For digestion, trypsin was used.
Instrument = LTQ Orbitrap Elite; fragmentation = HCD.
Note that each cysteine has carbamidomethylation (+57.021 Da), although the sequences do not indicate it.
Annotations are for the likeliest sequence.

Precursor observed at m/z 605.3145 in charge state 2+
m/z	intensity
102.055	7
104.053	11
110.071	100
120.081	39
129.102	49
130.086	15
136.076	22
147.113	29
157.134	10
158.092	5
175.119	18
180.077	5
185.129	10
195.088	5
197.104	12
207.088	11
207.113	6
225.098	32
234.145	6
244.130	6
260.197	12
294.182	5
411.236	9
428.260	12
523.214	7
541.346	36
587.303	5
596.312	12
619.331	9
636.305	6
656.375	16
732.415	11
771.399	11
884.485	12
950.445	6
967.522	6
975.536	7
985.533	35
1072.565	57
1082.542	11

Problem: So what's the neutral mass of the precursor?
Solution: It is 1208.614 Da, since (m/z − 1.00728) × 2 gives that value.

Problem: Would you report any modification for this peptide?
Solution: Affirmative: deamidation on N5.

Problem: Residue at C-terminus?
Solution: It is arginine (R).

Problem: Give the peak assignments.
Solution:
* 175.119 = y1+ +R
* 428.260 = y4+ +PVG
* 541.346 = y5+ +L
* 656.375 = y6+ +D
* 771.399 = y7+ +N(+0.98)
* 884.485 = y8+ +I
* 985.533 = y9+ +T
* 1072.565 = y10+ +S
* 225.098 = b2+ +HS
* 158.092 = y1-NH3+
* 411.236 = y4-NH3+
* 967.522 = y9-H2O+
* 207.088 = b2-H2O+
* 197.104 = a2+
* 596.312 = precursor-H2O++
* 110.071 = Imm-H

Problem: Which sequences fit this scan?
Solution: HSTIN(+0.98)DLPVGR
P(correct): 0.99